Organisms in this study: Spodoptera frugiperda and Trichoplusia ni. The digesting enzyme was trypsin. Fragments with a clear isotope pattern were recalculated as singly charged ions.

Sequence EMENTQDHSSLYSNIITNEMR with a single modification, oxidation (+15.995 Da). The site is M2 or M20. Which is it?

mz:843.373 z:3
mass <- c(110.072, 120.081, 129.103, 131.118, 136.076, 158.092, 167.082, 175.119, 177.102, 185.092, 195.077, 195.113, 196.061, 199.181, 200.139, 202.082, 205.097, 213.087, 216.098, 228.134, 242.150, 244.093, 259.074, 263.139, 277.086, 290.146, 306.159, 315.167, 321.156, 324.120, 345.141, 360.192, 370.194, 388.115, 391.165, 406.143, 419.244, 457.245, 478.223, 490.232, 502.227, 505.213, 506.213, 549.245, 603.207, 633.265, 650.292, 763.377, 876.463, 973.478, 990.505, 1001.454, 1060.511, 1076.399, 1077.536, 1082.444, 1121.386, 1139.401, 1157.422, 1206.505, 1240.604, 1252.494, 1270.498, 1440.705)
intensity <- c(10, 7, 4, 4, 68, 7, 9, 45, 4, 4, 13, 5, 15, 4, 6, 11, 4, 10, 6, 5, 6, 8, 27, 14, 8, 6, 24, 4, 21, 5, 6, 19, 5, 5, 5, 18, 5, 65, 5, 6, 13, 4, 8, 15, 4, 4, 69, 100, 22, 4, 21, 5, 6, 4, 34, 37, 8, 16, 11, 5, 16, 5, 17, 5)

ion(s): y2 at 306.159, y5 at 650.292 and y9 at 1077.536 | fits: M2 | does not fit: M20. EM[Oxidation]ENTQDHSSLYSNIITNEMR, with M2 as the site.

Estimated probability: 0.99
Explained peaks: {"110.072": "imm H", "136.076": "imm Y", "158.092": "y1-NH3", "175.119": "y1", "200.139": "NI-CO internal", "202.082": "SN internal", "213.087": "b2-CH4SO", "216.098": "NT internal", "228.134": "NI internal", "244.093": "EN internal", "259.074": "b2-H2O", "277.086": "b2", "306.159": "y2", "315.167": "SNI internal", "345.141": "ENT internal", "388.115": "b3-H2O", "549.245": "y4", "603.207": "b5-H2O", "633.265": "y5-NH3", "650.292": "y5", "763.377": "y6", "876.463": "y7", "973.478": "y8-NH3", "990.505": "y8", "1060.511": "y9-NH3", "1077.536": "y9", "1157.422": "b10-H2O", "1240.604": "y10", "1270.498": "b11-H2O", "1440.705": "y12"}